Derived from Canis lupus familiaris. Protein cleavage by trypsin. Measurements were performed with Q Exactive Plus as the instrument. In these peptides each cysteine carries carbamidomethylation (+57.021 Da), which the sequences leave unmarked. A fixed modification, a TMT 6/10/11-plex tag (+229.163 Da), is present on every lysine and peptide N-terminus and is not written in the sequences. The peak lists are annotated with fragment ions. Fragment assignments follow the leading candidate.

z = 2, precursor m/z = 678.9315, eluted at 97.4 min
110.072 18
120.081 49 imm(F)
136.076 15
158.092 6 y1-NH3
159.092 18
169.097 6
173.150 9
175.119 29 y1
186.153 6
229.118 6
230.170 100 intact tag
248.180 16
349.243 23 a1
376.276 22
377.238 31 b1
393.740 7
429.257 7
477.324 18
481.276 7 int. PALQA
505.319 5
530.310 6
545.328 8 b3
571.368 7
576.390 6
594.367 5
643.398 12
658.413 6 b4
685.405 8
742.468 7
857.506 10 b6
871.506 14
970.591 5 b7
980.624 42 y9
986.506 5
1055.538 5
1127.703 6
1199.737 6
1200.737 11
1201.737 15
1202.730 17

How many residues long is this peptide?
Number of residues: 10.

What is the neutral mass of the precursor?
Using (m/z − 1.00728) × 2, the mass is 1355.848 Da.

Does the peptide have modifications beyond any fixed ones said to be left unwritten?
No modification to report.

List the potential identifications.
FPALQALVLR - 0.99

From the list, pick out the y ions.
y1 and y9.